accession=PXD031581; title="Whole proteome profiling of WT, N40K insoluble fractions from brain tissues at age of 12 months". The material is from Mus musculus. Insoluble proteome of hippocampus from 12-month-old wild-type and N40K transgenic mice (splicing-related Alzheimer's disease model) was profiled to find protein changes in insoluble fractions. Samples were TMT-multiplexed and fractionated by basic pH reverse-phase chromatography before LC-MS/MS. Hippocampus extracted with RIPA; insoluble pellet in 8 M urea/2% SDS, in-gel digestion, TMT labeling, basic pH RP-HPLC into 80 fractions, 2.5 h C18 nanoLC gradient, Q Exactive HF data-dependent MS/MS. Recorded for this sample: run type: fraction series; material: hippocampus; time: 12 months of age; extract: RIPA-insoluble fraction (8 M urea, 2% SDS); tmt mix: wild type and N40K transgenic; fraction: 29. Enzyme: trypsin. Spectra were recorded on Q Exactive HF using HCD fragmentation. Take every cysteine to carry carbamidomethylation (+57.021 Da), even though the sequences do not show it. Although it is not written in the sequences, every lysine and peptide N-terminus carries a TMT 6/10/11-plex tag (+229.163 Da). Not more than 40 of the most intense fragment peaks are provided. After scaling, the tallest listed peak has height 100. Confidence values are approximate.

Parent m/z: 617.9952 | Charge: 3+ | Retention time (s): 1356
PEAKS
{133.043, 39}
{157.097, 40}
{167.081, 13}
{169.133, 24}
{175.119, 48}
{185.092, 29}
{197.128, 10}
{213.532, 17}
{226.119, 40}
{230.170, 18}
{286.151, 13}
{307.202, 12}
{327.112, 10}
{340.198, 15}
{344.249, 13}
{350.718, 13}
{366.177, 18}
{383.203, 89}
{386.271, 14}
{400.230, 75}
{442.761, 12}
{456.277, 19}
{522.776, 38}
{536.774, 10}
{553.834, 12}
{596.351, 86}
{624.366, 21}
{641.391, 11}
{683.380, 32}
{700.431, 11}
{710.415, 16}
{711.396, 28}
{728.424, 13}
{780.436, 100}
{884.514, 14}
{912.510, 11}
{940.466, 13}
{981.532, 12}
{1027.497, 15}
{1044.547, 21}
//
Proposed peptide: RSPASPSCPSPVPQR 0.99
Formula: C75[13C]4H131N24[15N]O24S
Intensity explained: 82%
Bonds covered: 10 of 14
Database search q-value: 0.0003
Source protein: TANK-binding kinase 1-binding protein 1 (Tbkbp1, A2A9T0)
Location: 384-398
Order taken from the database: S2-A4, P11-V12, P13-Q14
Peak labels:
133.043 → immonium C(cam)
157.097 → int SP-CO
167.081 → int SP-H2O
169.133 → int PV-CO
175.119 → y1
185.092 → int SP
197.128 → int PV
226.119 → int PQ
230.170 → cleaved tag
286.151 → y2-NH3
383.203 → y3-NH3
386.271 → b1
400.230 → y3
456.277 → b2-NH3
536.774 → b8^2
596.351 → y5
624.366 → b4-NH3
641.391 → b4
683.380 → y6
700.431 → a5
710.415 → b5-H2O
711.396 → b5-NH3
728.424 → b5
780.436 → y7
884.514 → a7
912.510 → b7
940.466 → y8
1027.497 → y9